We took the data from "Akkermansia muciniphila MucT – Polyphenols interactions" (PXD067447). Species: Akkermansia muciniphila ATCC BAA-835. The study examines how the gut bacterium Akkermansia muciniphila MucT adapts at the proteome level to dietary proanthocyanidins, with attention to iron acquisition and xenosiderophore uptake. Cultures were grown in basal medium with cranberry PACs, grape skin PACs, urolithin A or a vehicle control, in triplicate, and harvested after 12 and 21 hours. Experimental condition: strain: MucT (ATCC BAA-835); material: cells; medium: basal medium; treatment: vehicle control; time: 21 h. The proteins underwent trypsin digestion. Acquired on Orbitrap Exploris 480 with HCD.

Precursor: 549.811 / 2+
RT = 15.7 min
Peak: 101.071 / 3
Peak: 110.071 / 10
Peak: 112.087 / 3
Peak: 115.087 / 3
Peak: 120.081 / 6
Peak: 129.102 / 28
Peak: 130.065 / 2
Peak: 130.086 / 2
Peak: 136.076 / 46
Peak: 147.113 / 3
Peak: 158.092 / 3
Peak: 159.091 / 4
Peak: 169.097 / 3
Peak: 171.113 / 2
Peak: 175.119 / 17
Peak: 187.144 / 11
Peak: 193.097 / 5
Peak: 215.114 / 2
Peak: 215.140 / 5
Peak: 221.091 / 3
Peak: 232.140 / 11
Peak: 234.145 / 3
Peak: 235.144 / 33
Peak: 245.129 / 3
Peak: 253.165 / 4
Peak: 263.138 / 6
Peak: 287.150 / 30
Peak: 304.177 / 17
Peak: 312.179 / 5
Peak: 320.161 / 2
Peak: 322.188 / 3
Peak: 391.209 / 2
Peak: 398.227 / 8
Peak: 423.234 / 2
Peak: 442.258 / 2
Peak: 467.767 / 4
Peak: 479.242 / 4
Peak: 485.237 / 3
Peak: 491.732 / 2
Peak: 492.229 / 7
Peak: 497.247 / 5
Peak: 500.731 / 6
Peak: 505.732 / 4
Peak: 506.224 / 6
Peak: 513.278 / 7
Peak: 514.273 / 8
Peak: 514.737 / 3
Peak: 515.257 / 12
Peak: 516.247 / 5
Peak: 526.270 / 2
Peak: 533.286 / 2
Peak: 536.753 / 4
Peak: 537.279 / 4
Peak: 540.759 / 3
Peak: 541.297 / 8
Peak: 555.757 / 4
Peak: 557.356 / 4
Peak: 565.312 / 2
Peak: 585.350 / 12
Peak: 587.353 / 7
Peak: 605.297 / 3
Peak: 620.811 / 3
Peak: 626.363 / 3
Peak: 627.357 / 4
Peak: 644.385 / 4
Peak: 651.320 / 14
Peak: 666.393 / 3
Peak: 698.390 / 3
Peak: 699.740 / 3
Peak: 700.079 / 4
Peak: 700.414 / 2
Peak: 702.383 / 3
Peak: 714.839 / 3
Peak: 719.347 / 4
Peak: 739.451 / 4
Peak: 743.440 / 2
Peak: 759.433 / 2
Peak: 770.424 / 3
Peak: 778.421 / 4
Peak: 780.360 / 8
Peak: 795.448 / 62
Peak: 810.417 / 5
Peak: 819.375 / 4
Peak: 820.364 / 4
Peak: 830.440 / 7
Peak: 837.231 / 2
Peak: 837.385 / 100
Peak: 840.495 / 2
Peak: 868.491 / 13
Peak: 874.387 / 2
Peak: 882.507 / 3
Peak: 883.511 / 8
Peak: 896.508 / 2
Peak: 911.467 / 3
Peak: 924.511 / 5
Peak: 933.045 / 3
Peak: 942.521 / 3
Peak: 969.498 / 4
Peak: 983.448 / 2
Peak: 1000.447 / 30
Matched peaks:
- 175.119: y1 +R
- 514.273: y4 +PNQ
- 627.357: y5 +L
- 698.390: y6 +A
- 795.448: y7 +P
- 398.227: y7(2+)
- 304.177: b2 +FR
- 585.350: b5 +PAL
- 924.511: b8 +PNQ
- 158.092: y1-NH3
- 497.247: y4-NH3
- 467.767: y8-NH3(2+)
- 287.150: b2-NH3
- 557.356: a5
- 896.508: a8
- 541.297: precursor-NH3(2+)
- 101.071: imm Q
- 112.087: imm R-NH3
- 120.081: imm F
Call: FRPALPNQR [99%]
Formula: C49H79N17O12
Monoisotopic mass: 1097.6094 Da
Bonds covered: 5 of 8
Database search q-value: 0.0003
From protein: Type-4 uracil-DNA glycosylase (Amuc_1116, B2UR57)
Organism: Akkermansia muciniphila
Measured neutral mass: 1097.607 Da
Order not fixed by the main ion series: F1-R2, P6-Q8
Probable co-eluting peptide: VYGENNTFR (2+), giving b2 263.138, b3 320.161, y2 322.188, y3 423.234, y4 537.279, y5 651.320, y6 780.360, y7 837.385, y8 1000.447